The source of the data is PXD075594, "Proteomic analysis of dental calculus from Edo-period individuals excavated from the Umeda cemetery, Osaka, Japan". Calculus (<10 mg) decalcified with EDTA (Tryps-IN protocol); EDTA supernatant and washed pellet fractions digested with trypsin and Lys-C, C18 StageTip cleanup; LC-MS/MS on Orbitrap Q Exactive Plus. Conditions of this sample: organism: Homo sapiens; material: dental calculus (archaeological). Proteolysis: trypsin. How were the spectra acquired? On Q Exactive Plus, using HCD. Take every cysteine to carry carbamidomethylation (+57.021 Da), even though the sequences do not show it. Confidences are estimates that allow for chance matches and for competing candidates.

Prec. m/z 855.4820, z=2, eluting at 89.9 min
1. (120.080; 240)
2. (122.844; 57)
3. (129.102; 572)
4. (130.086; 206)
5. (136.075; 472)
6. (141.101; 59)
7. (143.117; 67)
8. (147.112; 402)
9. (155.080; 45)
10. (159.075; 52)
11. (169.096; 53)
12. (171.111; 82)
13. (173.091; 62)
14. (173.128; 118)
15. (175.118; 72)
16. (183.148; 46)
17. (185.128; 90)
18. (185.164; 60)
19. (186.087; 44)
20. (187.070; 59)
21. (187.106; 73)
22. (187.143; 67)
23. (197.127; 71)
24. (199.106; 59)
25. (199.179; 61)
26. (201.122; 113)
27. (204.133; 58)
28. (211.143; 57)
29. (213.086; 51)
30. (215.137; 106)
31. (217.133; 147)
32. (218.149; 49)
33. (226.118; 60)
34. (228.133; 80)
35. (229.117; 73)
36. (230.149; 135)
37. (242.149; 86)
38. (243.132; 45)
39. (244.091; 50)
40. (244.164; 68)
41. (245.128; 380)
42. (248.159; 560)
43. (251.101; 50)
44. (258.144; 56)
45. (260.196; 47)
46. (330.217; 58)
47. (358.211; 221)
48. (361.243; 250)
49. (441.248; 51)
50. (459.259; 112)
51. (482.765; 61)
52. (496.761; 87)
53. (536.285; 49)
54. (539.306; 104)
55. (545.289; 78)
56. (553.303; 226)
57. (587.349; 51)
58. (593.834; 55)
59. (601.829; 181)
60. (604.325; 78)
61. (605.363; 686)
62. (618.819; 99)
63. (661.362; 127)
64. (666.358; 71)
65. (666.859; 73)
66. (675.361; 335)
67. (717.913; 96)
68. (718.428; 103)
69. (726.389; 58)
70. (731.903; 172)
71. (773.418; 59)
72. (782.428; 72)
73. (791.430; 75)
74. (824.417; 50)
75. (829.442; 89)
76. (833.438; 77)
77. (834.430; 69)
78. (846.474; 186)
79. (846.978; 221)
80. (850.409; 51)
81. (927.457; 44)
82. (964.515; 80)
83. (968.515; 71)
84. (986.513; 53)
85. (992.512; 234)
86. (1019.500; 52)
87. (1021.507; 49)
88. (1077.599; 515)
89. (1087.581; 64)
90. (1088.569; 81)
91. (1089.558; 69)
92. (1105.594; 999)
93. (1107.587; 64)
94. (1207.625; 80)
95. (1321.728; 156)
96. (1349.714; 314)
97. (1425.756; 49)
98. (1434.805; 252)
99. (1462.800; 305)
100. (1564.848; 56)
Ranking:
1. KREGASLSYLPFITK, probability 99%
Calculated monoisotopic mass: 1708.9512 Da; Mass error: -1.0 ppm; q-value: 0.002; Observed mass: 1708.949 Da
Matched peaks: 120.080 imm F; 129.102 y1-H2O; 130.086 y1-NH3; 136.075 imm Y; 147.112 y1; 159.075 internal-AS; 173.128 internal-SL-CO; 183.148 internal-LP-CO; 187.070 internal-EG; 187.143 internal-IT-CO; 197.127 internal-IT-H2O; 201.122 internal-SL; 211.143 internal-LP; 215.137 internal-IT; 217.133 internal-PF-CO; 230.149 y2-H2O; 245.128 internal-PF; 248.159 y2; 251.101 internal-SY; 358.211 internal-LPF; 361.243 y3; 459.259 internal-PFIT; 496.761 b9^2; 553.303 b10^2; 587.349 y5-H2O; 601.829 b11^2; 605.363 y5; 666.358 b12-H2O^2; 666.859 b12-H2O^2 13C; 675.361 b12^2; 731.903 b13^2; 773.418 b14-H2O^2; 782.428 b14^2; 791.430 y14^2; 829.442 b8; 846.474 prec-H2O^2; 846.978 prec-H2O^2 13C; 964.515 a9; 992.512 b9; 1077.599 a10; 1087.581 b10-H2O; 1088.569 b10-NH3; 1105.594 b10; 1321.728 a12; 1349.714 b12; 1425.756 y13; 1434.805 a13; 1462.800 b13